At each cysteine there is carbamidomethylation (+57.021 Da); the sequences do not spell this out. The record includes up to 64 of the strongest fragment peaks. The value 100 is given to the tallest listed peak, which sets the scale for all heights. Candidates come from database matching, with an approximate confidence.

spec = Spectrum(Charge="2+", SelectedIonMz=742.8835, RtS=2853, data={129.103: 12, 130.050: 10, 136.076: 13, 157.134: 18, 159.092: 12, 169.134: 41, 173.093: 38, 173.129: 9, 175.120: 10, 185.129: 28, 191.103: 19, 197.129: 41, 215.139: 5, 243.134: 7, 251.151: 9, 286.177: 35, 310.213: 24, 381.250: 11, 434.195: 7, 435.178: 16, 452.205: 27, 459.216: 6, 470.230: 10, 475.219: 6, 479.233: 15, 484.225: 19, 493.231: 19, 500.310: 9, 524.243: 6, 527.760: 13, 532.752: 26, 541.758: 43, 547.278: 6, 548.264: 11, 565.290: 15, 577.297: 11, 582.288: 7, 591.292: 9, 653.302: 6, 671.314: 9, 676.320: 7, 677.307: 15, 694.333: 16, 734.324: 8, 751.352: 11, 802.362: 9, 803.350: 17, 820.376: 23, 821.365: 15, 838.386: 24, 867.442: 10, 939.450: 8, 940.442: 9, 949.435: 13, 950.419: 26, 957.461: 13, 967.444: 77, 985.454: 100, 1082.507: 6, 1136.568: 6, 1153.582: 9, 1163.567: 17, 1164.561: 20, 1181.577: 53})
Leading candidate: QWHLEGSFPVLAT (confidence 0.99)
Formula: C70H101N17O19; Monoisotopic mass: 1483.7460 Da; Precursor error: +4.4 ppm; Share of listed intensity explained: 80%; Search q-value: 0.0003; Species: Homo sapiens; Specificity: one end was not made by the enzyme; Order taken from the database: Q1-H3, A12-T13
Fragment matches:
157.13  int. LA-CO
159.09  imm W
169.13  int. PV-CO
173.09  y2-H2O
185.13  int. LA
191.10  y2
197.13  int. PV
215.14  int. LE-CO
243.13  int. LE
251.15  int. HL
286.18  y3-H2O
310.21  int. PVL
381.25  int. PVLA
434.20  b3-H2O
435.18  b3-NH3
452.21  b3
484.23  b8-H2O²⁺
493.23  b8²⁺
500.31  y5
532.75  b9-H2O²⁺
541.76  b9²⁺
547.28  b4-H2O
548.26  b4-NH3
565.29  b4
582.29  b10-H2O²⁺
591.29  b10²⁺
676.32  b5-H2O
677.31  b5-NH3
694.33  b5
734.32  b6-NH3
751.35  b6
820.38  b7-H2O
821.37  b7-NH3
838.39  b7
957.46  a8
967.44  b8-H2O
985.45  b8
1082.51  b9
1153.58  a10
1163.57  b10-H2O
1164.56  b10-NH3
1181.58  b10

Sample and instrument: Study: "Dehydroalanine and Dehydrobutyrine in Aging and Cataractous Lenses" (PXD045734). The biological source of the sample is Homo sapiens. Sample details: material: lens fiber cells; extract: urea-insoluble fraction; lens region: outer nucleus. Enzyme: trypsin. Spectra were acquired by HCD fragmentation; the instrument was Q Exactive.